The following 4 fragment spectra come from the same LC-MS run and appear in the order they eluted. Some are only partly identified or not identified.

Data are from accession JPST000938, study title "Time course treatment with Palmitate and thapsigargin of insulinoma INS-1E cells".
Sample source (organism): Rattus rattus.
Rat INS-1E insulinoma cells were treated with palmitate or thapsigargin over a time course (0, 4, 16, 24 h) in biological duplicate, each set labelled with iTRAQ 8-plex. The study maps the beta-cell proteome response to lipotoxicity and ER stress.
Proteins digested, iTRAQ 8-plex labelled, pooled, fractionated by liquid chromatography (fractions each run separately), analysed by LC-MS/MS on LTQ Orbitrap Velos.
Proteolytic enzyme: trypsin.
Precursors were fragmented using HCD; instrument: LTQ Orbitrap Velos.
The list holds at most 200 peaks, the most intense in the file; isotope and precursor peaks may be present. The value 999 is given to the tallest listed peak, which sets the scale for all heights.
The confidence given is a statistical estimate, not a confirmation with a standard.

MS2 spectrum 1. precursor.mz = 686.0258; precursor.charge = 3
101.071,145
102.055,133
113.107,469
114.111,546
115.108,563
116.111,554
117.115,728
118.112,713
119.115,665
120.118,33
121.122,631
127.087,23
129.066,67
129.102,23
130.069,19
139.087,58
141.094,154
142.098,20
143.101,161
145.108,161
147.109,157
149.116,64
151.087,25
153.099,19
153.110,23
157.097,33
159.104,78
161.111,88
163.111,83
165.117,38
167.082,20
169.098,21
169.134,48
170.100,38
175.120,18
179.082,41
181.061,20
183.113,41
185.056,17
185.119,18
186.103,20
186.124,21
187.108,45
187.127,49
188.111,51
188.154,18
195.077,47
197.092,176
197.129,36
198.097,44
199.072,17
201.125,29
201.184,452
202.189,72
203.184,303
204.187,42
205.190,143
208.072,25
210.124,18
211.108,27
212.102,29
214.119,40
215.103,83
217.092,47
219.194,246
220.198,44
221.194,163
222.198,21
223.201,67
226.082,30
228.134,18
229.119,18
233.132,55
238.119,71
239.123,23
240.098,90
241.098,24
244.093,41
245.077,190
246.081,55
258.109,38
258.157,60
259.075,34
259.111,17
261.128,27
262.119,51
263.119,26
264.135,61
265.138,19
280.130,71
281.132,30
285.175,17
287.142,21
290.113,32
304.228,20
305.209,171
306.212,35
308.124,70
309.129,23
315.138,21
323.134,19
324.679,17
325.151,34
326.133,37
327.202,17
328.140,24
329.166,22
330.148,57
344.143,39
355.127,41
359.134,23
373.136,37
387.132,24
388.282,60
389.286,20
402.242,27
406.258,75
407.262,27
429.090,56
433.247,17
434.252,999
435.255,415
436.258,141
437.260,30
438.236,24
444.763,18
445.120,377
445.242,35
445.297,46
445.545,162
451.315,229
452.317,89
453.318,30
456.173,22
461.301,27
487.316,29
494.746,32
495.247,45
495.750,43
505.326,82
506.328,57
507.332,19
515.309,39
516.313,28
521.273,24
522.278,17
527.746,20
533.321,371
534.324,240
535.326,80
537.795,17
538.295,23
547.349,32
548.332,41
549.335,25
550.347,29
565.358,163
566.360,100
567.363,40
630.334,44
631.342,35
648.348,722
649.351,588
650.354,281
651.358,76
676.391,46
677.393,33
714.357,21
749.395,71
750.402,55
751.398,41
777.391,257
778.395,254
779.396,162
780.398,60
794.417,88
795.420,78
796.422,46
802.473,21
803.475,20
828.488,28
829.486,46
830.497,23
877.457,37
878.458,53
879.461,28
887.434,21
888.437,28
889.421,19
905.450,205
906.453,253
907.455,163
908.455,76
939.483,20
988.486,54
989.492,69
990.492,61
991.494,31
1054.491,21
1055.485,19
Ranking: no reliable match

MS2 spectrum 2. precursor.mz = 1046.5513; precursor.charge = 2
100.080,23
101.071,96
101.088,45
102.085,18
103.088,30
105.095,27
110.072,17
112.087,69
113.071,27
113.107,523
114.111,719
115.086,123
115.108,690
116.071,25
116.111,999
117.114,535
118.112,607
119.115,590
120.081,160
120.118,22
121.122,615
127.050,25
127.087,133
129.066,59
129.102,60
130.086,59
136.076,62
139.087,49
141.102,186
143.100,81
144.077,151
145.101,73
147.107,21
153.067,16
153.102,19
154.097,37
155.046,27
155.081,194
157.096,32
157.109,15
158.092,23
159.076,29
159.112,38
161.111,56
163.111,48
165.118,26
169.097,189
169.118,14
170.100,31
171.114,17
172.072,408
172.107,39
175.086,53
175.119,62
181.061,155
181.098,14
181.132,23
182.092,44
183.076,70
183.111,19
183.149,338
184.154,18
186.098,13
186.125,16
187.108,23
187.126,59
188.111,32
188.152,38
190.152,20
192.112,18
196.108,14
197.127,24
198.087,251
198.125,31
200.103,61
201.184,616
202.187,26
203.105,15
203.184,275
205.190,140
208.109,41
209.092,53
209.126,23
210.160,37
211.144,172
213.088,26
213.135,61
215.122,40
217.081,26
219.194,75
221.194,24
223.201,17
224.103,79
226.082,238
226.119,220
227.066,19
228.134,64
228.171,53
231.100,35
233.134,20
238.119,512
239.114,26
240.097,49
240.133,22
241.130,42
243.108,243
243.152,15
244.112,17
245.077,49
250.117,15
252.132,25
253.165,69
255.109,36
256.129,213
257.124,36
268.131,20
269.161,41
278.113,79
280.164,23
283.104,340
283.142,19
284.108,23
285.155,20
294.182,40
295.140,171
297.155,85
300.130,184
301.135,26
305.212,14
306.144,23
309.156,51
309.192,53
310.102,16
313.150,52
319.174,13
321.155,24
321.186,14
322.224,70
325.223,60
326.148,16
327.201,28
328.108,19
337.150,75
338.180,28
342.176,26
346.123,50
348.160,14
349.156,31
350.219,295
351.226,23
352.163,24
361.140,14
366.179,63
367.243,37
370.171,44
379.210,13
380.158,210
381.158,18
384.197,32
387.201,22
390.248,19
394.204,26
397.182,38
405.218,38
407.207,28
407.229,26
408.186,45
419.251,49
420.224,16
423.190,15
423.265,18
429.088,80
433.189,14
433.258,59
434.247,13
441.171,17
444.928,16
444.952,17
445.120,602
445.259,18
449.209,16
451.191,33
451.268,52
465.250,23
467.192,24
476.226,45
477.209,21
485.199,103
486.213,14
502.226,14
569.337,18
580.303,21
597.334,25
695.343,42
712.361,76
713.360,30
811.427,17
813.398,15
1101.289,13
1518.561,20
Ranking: no confident match

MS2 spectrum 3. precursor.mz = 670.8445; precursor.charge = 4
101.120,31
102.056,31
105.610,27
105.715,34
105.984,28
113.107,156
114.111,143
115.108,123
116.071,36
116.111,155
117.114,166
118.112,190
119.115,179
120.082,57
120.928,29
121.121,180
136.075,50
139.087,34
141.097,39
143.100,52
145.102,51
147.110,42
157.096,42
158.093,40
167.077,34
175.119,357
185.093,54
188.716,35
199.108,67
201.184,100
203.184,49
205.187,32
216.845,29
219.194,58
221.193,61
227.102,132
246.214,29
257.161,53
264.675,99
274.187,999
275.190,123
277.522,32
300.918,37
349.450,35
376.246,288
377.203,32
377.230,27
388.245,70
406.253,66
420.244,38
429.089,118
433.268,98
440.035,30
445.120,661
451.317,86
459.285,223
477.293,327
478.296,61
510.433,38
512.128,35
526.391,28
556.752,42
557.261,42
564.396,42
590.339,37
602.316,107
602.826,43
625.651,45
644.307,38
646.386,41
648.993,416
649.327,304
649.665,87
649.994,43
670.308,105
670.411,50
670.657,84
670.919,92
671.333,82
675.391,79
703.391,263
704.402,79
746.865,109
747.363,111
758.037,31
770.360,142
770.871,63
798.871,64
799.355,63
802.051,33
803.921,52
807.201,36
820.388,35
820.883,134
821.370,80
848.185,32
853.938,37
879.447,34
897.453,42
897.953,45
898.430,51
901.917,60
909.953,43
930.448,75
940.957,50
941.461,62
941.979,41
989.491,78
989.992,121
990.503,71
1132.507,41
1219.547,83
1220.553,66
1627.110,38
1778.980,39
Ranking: unassigned

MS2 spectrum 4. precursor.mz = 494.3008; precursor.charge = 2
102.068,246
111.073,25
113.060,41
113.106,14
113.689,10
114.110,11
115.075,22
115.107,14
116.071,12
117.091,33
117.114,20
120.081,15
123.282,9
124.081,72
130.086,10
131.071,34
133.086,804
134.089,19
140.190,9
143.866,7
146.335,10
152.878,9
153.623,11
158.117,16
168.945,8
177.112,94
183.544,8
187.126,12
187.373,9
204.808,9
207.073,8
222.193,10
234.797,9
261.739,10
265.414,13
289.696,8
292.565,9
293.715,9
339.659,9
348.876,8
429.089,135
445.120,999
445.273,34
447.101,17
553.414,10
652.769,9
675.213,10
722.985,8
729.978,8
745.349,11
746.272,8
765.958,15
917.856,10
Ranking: unassigned